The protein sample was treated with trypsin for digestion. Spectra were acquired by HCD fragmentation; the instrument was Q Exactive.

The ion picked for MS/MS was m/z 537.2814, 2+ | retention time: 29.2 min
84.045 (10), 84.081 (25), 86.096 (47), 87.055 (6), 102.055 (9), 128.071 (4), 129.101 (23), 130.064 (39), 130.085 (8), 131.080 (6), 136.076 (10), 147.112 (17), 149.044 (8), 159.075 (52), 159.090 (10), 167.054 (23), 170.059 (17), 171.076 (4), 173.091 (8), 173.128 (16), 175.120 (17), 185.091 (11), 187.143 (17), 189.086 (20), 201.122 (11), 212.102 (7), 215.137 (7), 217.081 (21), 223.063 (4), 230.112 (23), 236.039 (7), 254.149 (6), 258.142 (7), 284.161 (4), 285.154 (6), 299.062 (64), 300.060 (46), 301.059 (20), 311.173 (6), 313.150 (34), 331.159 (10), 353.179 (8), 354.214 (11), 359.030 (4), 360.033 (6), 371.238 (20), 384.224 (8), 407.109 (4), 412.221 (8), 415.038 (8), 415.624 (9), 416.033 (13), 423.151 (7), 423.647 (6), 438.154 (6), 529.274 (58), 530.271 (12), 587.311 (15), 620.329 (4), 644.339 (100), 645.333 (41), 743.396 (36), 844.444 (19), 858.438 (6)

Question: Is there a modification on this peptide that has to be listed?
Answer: Modifications to report: none.

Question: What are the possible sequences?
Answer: TGATVGSEPVR, probability 0.99

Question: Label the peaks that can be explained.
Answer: 644.339: y6, 159.075: b2, 743.396: y7, 313.150: b4-H2O, 230.112: b3, 371.238: y3, 844.444: y8, 175.120: y1, 587.311: y5, 354.214: y3-NH3, 331.159: b4, 84.045: immonium E-H2O, 102.055: immonium E, 412.221: b5-H2O, 212.102: b3-H2O, 258.142: int(TVG), 285.154: y5-H2O^2, 131.080: a2

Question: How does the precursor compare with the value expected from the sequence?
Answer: m/z (calc) = 537.2829; error = -2.8 ppm.

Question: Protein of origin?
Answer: Bud site selection protein 27 (BUD27, P43573), residues 623 to 633.

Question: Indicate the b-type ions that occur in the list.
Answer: b2, b3 and b4.

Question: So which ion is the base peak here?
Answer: The peak at m/z 644.339 belongs to y6, i.e. the last 6 residues (GSEPVR), charge 1+.